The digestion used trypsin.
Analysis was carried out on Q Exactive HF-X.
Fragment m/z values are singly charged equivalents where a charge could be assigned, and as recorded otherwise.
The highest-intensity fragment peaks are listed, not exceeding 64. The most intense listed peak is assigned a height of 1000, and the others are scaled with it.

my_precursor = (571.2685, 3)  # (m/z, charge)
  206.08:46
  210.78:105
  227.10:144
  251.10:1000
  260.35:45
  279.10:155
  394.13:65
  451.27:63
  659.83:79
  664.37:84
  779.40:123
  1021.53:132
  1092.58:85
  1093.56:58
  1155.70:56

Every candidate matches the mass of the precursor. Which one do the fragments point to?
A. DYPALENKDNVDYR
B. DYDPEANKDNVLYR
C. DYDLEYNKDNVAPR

B, peptide DYDPEANKDNVLYR.

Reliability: very strong
Labelled peaks: {"451.27": "y3", "664.37": "y5", "779.40": "y6", "1021.53": "y8", "1092.58": "y9", "659.83": "y11(2+)", "279.10": "b2", "394.13": "b3", "251.10": "a2", "227.10": "internal PE"}